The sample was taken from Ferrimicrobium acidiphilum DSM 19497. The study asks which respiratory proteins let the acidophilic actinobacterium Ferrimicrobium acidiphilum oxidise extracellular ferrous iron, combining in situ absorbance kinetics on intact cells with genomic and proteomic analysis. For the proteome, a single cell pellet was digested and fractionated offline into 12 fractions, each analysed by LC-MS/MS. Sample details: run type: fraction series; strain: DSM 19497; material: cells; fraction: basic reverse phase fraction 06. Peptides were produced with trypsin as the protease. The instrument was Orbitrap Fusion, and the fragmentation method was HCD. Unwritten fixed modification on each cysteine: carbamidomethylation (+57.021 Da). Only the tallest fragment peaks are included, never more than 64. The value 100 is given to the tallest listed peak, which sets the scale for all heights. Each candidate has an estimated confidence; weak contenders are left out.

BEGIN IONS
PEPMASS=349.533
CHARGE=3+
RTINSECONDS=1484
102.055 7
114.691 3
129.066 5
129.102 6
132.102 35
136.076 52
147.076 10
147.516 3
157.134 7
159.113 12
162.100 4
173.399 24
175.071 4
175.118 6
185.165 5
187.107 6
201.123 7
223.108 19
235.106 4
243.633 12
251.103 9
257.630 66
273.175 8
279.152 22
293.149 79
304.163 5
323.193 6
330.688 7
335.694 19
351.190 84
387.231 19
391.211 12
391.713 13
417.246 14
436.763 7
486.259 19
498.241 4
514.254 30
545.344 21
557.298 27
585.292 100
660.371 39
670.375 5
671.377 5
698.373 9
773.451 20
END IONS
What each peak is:
mz,ion
175.118,y1
304.163,y2
417.246,y3
545.344,y4
273.175,y4(2+)
660.371,y5
330.688,y5(2+)
773.451,y6
436.763,y7(2+)
175.071,b2
387.231,b4
147.076,a2
102.055,immonium E
ID: SSVLDKLER, 99%
PTMs: none
Formula: C44H79N13O16
Theoretical neutral mass: 1045.5768 Da
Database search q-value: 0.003
Source protein: Prolyl tripeptidyl peptidase (ptpA2, A0A0D8FVB9)
Residues: 613-621
Precursor neutral mass: 1045.577 Da
Order taken from the database: none